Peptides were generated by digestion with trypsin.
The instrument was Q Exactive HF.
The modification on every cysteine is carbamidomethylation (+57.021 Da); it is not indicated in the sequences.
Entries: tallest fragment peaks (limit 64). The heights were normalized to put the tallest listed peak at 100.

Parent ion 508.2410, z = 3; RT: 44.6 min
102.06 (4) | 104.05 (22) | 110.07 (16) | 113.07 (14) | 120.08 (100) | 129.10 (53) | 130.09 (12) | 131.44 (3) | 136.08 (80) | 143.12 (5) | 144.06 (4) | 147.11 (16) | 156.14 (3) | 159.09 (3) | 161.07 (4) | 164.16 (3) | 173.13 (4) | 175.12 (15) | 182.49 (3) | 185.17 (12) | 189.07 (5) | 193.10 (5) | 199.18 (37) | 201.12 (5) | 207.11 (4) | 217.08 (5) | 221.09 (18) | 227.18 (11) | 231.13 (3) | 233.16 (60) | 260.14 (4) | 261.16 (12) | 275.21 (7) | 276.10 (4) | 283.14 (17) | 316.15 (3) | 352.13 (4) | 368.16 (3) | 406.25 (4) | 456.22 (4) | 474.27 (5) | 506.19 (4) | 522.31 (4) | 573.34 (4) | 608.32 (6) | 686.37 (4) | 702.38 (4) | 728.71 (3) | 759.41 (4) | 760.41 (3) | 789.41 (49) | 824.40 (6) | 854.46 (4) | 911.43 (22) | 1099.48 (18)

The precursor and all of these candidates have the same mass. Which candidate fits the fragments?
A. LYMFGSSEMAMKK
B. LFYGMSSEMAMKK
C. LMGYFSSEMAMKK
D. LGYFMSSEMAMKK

The answer is B, LFYGMSSEMAMKK.

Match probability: 0.99
Peaks accounted for:
mz,ion
147.11,y1
275.21,y2
406.25,y3
608.32,y5
824.40,y7
911.43,y8
456.22,y8^2
1099.48,y10
261.16,b2
129.10,y1-H2O
130.09,y1-NH3
233.16,a2
161.07,int GM-CO
189.07,int GM
193.10,int YG-CO
217.08,int SE
221.09,int YG
260.14,int MK
276.10,int GMS
352.13,int YGM
368.16,int FYG
102.06,imm. E
104.05,imm. M
120.08,imm. F
136.08,imm. Y